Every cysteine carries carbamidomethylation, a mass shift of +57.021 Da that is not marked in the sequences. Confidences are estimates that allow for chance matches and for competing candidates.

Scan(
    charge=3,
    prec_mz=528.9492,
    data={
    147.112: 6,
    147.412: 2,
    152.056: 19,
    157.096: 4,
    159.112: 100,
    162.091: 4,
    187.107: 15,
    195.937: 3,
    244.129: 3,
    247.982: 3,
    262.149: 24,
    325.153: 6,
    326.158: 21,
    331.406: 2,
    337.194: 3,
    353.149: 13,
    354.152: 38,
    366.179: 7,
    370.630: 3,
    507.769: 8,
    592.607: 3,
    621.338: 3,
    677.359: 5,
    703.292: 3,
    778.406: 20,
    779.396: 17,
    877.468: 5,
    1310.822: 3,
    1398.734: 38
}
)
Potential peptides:
* SVGVVEHVTSLTNSR - 99%
Elemental formula: C66H113N21O24
Theoretical neutral mass: 1583.8267 Da
Mass error: -0.6 ppm
Explained intensity: 60%
Cleavages seen: 7 of 14
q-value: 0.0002
Protein match: Acetyl-CoA carboxylase (pod-2, H2L0M0)
Protein's organism: Caenorhabditis elegans
Observed mass: 1583.826 Da
Order not shown by the fragments: S1-V2, V4-E6, S10-N13, S14-R15
Assigned peaks:
mz,ion
159.112,a2
1398.734,y13
262.149,y2
778.406,y7
187.107,b2
507.769,y9²⁺
366.179,internal-VEH
877.468,y8
677.359,y6
157.096,internal-VG
244.129,b3

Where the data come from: Sample species: Caenorhabditis elegans. Proteolytic enzyme: trypsin. Mass spectrometer: Q Exactive. Fragment m/z values are singly charged equivalents where a charge could be assigned, and as recorded otherwise.